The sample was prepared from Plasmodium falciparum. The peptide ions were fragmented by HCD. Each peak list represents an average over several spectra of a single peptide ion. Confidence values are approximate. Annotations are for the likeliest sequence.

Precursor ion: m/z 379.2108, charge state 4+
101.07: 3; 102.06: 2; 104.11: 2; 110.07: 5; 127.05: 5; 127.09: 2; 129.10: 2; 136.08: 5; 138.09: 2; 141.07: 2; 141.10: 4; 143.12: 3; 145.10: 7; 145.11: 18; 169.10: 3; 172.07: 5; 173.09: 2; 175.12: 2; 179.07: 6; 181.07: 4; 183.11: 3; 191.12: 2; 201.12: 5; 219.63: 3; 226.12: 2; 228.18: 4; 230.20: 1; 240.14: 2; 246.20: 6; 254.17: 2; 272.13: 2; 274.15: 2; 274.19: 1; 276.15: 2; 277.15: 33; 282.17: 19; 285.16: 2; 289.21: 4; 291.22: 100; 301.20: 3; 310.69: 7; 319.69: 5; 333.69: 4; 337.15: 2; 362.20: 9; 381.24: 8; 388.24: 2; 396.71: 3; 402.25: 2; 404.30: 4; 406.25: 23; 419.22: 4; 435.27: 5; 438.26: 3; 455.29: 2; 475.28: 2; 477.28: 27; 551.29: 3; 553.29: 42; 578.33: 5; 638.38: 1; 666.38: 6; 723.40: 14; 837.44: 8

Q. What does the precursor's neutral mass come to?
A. 1512.814 Da; that is (m/z − 1.00728) times 4.

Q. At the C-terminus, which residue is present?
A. The residue is lysine (K).

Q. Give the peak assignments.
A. [(291.22, "y1"), (406.25, "y2"), (477.28, "y3"), (578.33, "y4"), (282.17, "b1"), (381.24, "b2"), (191.12, "b2++"), (438.26, "b3"), (219.63, "b3++"), (553.29, "b4"), (277.15, "b4++"), (666.38, "b5"), (333.69, "b5++"), (723.40, "b6"), (362.20, "b6++"), (837.44, "b7"), (419.22, "b7++"), (274.19, "y1-NH3"), (388.24, "y2-H2O"), (254.17, "a1"), (638.38, "a5"), (145.10, "TA-CO internal"), (172.07, "GN internal"), (173.09, "TA internal"), (183.11, "VT-H2O internal"), (201.12, "VT internal"), (272.13, "VGD internal"), (285.16, "LGN internal"), (110.07, "immonium H"), (145.11, "cleaved tag")]

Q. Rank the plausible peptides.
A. [+144.1021]-HVGDLGNVTADK[+144.1021]
Match probability: 0.99
Next best: none close

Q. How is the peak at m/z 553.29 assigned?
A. Ion b4 is the peak at m/z 553.29: the first 4 residues (HVGD), charge 1+.